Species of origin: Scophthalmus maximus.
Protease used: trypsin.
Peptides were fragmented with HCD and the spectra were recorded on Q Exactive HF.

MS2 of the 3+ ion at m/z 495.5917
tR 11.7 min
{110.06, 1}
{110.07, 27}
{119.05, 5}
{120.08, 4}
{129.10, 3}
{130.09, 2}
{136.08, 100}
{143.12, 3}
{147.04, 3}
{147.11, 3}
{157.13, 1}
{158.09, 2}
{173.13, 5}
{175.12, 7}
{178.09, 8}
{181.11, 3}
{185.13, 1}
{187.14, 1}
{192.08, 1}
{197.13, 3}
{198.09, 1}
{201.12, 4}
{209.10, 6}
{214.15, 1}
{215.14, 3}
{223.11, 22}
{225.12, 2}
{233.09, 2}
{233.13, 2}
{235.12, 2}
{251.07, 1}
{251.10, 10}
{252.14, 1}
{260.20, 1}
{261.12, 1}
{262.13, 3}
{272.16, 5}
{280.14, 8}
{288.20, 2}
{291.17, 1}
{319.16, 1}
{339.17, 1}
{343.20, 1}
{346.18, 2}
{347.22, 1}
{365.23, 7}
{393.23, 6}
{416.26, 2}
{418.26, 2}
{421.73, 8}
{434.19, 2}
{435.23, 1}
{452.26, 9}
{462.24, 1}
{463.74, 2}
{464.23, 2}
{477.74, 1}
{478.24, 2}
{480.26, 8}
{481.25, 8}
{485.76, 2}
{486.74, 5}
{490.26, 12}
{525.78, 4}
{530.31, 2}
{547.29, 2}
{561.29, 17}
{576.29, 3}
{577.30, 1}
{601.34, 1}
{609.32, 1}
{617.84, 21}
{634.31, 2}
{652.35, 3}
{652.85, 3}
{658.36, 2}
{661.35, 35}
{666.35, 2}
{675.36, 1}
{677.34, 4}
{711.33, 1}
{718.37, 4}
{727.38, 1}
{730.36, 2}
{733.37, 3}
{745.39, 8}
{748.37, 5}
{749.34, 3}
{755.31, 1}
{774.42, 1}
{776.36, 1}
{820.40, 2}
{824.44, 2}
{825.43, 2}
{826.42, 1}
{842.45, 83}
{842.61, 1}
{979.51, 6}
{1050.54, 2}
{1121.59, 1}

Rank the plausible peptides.
1. YSLAAHPSQNQLR (prob. 99%)

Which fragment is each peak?
136.08 is imm. Y | 842.45 is y7+ | 661.35 is y12++ | 110.07 is imm. H | 223.11 is a2+ | 617.84 is y11++ | 561.29 is y10++ | 490.26 is y8++ | 251.10 is b2+ | 280.14 is int(AAH) | 745.39 is y6+ | 481.25 is y8-H2O++ | 421.73 is y7++ | 175.12 is y1+ | 979.51 is y8+ | 209.10 is int(AH) | 393.23 is int(LAAH) | 173.13 is int(SL-CO) | 272.16 is int(SLA) | 525.78 is y9++ | 201.12 is int(SL) | 181.11 is int(AH-CO) | 652.85 is y12-NH3++ | 652.35 is y12-H2O++ | 825.43 is y7-NH3+ | 530.31 is y4+ | 824.44 is y7-H2O+ | 1050.54 is y9+ | 658.36 is y5+ | 235.12 is int(HP) | 233.09 is b2-H2O+ | 288.20 is y2+ | 416.26 is y3+ | 346.18 is b3-H2O+ | 158.09 is y1-NH3+ | 478.24 is b9++ | 609.32 is y11-NH3++ | 185.13 is int(LA) | 343.20 is int(SLAA) | 157.13 is int(LA-CO) | 1121.59 is y10+ | 727.38 is y6-H2O+

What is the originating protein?
von Willebrand factor A domain-containing protein 5A-like (F2P81_017506, A0A6A4SE36), residues 518 to 530; it is shared, with other genes numbering 4.

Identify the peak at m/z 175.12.
m/z 175.12 is labelled y1+, which refers to the last residue (R), charge 1+.

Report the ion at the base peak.
It is imm. Y at m/z 136.08: the immonium ion of tyrosine.